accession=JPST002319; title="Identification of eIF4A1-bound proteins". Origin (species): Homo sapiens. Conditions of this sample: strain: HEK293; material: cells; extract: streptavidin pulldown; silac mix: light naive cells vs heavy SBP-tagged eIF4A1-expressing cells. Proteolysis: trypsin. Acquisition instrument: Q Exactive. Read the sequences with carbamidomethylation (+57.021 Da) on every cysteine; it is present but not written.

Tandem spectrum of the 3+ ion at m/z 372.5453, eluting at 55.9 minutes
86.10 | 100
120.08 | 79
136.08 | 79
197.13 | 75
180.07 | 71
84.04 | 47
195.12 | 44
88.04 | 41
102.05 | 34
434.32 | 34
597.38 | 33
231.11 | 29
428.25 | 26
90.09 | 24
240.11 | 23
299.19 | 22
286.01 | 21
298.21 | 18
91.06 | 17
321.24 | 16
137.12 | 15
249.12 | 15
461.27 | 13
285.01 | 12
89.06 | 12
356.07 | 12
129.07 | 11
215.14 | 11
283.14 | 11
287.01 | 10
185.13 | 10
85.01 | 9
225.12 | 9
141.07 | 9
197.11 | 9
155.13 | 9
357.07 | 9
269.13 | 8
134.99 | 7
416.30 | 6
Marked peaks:
  155.13 y1 +K[Label:13C(6)15N(2)]
  321.24 y2 +R[Label:13C(6)15N(4)]
  434.32 y3 +L
  597.38 y4 +Y
  299.19 y4^2
  137.12 y1-18
  428.25 y6-18^2
  225.12 b2-18
  102.05 a1
  215.14 a2
  84.04 Imm-E-18
  86.10 Imm-L/I
  120.08 Imm-F
  136.08 Imm-Y
Best hit: ELEFYLR[Label:13C(6)15N(4)]K[Label:13C(6)15N(2)], very strong
PTMs: a heavy SILAC label on R7 and a heavy SILAC label on K8; Molecular formula: C40[13C]12H80N6[15N]6O14; Calculated mass: 1114.6142 Da; Precursor mass error: -0.1 ppm; Share of listed intensity explained: 49%; Bond coverage: 4 of 7; Protein match: Small ribosomal subunit protein eS8 (RPS8, P62241); Position in protein: 194-201; Protein's organism: Homo sapiens; Stretches of unproven order: E1-F4